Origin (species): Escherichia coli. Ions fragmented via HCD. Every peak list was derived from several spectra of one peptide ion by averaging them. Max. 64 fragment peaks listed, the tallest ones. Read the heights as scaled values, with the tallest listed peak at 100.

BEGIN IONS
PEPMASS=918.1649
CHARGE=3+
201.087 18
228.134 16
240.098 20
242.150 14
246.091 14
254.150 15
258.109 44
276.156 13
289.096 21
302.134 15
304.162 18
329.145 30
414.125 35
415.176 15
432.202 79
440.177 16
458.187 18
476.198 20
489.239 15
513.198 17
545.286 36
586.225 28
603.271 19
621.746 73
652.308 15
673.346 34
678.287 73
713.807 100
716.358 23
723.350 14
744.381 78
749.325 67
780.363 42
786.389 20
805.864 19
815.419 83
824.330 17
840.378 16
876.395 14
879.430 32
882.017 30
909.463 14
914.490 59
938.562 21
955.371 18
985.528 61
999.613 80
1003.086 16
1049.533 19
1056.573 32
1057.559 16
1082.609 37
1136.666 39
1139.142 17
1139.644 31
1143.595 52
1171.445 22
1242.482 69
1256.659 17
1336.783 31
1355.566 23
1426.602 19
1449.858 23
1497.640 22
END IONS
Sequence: SSTAELC[Carbamidomethyl]QLAEILSLHPISLSLLEK, 90%
Molecular formula: C121H206N30O40S
Theoretical neutral mass: 2751.4728 Da
Matched intensity: 20%
Backbone bonds with an ion: 8 of 24
Source protein: Uncharacterized protein YciW (yciW, P76035)
Position in protein: 228-252
Organism: Escherichia coli
Fragment ions: 276.156 (y2) | 999.613 (y9) | 1136.666 (y10) | 1336.783 (y12) | 1449.858 (y13) | 882.017 (y16++) | 938.562 (y17++) | 1139.142 (y20++) | 476.198 (b5) | 258.109 (b3-H2O) | 329.145 (b4-H2O) | 458.187 (b5-H2O) | 302.134 (int. TAE) | 1139.644 (y20++ isotope)